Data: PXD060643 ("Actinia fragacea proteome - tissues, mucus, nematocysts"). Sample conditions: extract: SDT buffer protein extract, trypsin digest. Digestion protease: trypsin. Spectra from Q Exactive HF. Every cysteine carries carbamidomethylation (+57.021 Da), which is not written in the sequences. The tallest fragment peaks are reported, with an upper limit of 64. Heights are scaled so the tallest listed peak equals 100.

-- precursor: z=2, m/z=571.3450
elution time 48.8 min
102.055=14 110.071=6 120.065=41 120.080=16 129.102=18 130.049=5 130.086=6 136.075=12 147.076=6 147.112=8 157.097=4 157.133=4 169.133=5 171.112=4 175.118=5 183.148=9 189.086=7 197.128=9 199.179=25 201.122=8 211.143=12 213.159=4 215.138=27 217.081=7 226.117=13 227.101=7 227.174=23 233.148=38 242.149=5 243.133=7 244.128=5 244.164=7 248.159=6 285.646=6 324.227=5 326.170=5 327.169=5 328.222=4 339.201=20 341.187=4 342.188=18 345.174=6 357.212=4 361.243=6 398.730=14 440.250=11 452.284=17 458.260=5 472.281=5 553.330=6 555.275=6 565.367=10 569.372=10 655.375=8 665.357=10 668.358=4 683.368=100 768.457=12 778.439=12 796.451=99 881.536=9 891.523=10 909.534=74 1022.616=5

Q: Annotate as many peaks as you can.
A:
120.065,y1 +T
233.148,y2 +I
244.128,b2 +KD
345.174,b3 +T
285.646,b5 2+ +PQ
683.368,b6 +I
342.188,b6 2+
796.451,b7 +I
398.730,b7 2+
909.534,b8 +I
1022.616,b9 +I
102.055,y1-H2O
215.138,y2-H2O
328.222,y3-H2O
881.536,y8-NH3
226.117,b2-H2O
227.101,b2-NH3
665.357,b6-H2O
778.439,b7-H2O
891.523,b8-H2O
655.375,a6
768.457,a7
189.086,DT-CO internal
199.179,II-CO internal
217.081,DT internal
227.174,II internal
242.149,QI internal
339.201,PQI internal
440.250,TPQI internal
452.284,PQII internal
565.367,PQIII internal

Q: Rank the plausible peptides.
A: KDTPQIIIIT (confidence 99%)

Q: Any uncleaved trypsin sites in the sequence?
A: 1 left uncut: after K1.

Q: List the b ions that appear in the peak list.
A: b2, b3, b5, b6, b7, b8 and b9.